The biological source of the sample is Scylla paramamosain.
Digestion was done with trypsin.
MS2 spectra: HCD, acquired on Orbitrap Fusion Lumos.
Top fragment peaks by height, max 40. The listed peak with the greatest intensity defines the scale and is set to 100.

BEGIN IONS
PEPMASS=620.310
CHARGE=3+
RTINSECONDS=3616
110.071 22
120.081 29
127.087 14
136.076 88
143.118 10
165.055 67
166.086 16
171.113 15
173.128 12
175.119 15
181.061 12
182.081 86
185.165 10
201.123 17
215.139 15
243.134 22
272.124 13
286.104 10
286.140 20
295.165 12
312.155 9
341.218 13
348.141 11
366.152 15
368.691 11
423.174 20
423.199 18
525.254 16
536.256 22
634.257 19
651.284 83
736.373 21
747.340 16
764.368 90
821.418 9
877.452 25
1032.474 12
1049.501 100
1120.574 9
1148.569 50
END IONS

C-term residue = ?
Y = tyrosine.

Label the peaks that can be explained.
y1 +Y at 182.08, y2 +L at 295.17, b3 +NNH at 366.15, b4 +G at 423.17, b5 +I at 536.26, b6 +D at 651.28, b7 +I at 764.37, b8 +L at 877.45, b10 +GD at 1049.50, b10++ at 525.25, b11 +V at 1148.57, b3-H2O at 348.14, b6-NH3 at 634.26, b7-NH3 at 747.34, b10-NH3 at 1032.47, a7 at 736.37, a11 at 1120.57, internal GI-CO at 143.12, internal GI at 171.11, internal SL-CO at 173.13, internal SL at 201.12, internal IE-CO at 215.14, internal IE at 243.13, internal GDV at 272.12, internal GID at 286.14, internal HGID at 423.20, imm. H at 110.07, imm. Y at 136.08

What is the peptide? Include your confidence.
NNHGIDILGDVIESSLY (secure, 99%)

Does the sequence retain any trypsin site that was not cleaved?
No, none.

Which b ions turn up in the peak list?
b3, b4, b5, b6, b7, b8, b10 and b11.

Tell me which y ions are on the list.
y1 and y2.